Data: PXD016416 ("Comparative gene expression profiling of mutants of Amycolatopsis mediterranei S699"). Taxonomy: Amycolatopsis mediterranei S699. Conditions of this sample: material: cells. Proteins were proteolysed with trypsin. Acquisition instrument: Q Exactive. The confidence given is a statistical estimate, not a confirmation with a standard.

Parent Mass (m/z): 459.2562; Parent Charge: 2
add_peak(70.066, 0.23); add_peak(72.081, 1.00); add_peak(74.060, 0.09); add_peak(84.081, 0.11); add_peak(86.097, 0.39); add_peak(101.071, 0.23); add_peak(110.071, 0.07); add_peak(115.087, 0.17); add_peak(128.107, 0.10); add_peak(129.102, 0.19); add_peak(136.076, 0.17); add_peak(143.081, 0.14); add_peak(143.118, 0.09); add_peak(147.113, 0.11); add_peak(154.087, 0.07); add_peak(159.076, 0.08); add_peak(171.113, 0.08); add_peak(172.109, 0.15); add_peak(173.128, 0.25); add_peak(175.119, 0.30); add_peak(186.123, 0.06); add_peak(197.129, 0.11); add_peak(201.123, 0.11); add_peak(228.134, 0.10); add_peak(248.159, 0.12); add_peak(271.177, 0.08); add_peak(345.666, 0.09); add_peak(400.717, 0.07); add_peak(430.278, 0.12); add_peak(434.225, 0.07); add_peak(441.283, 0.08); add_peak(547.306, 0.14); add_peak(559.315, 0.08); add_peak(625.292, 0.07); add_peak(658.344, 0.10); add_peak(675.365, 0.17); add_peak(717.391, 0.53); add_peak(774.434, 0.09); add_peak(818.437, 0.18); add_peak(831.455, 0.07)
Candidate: VTGTEAALR
Match probability: 99%
Modifications: none; Molecular formula: C38H68N12O14; Calculated mass: 916.4978 Da; Matched intensity: 56%; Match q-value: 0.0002; Protein match: histidine kinase (RAM_40970, A0A9R0UD87); Protein's organism: Amycolatopsis mediterranei; Measured neutral mass: 916.498 Da; Residues the ladder does not order: G3-T4, A6-L8
Matched peaks: imm(V) 72.081, imm(T) 74.060, imm(L/I) 86.097, int(AA-CO) 115.087, int(AA) 143.081, int(TG) 159.076, a2 173.128, y1 175.119, b2 201.123, y2-NH3 271.177, y8-H2O²⁺ 400.717, y4 430.278, y5 559.315, y7 717.391, y8 818.437